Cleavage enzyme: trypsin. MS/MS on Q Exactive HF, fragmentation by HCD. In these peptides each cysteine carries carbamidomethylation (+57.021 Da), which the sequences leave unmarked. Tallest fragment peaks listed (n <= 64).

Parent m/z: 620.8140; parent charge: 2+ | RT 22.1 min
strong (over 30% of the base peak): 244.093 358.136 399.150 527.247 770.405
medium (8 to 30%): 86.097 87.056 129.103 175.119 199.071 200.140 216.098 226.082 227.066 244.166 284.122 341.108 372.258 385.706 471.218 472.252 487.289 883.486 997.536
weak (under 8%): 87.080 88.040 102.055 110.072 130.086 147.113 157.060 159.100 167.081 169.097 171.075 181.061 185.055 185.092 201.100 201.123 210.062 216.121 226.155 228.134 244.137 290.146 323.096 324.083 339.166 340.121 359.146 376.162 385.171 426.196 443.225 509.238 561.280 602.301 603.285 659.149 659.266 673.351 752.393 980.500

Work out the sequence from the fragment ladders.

The 2+ precursor ion, m/z 620.8140, has neutral mass 1239.613 Da.

y series (read from the C-terminus; start 19.018, water plus a proton):
y1 147.113: +128.095 = K
y2 244.166: +97.053 = P
y3 372.258: +128.092 = K
y4 487.289: +115.031 = D
y? 673.351: +186.062 = possibly W, or A + D, or E + G (order not shown)
y? 770.405: +97.054 = P
y? 883.486: +113.081 = L/I
y? 997.536: +114.050 = N
From the last y ion to the intact peptide (MH+): 243.08 = possibly D + Q, or E + N, or G + W (order not shown)

b-ion series, N-terminus onward, starting at 1.007 (a proton):
b2 244.093: +243.086 = possibly D + Q, or E + N, or G + W (order not shown)
b3 358.136: +114.043 = N
b4 471.218: +113.082 = L/I

So far the sequence reads <gap 243.086>NLP<gap 186.062>DKPK, with masses in place of the unread parts. I and L are not distinguished.

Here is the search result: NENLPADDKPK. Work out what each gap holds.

243.086: NE, 243.086 by calculation
186.062: AD, 186.064 by calculation
Calculated mass 1239.610 Da; observed 1239.613 Da.

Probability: 99%
Fragment annotation: [(86.097, "immonium L/I"), (87.056, "a_1+"), (88.040, "immonium D"), (102.055, "immonium E"), (129.103, "y_1-H2O+"), (130.086, "y_1-NH3+"), (147.113, "y_1+"), (169.097, "internal PA"), (200.140, "internal NL-CO"), (216.098, "a_2+"), (226.082, "b_2-H2O+"), (226.155, "y_2-H2O+"), (227.066, "b_2-NH3+"), (228.134, "internal NL"), (244.093, "b_2+"), (244.166, "y_2+"), (284.122, "internal PAD"), (340.121, "b_3-H2O+"), (341.108, "b_3-NH3+"), (358.136, "b_3+"), (372.258, "y_3+"), (385.706, "y_7++"), (399.150, "internal PADD"), (443.225, "a_4+"), (471.218, "b_4+"), (487.289, "y_4+"), (527.247, "internal PADDK"), (673.351, "y_6+"), (752.393, "y_7-H2O+"), (770.405, "y_7+"), (883.486, "y_8+"), (980.500, "y_9-NH3+"), (997.536, "y_9+")]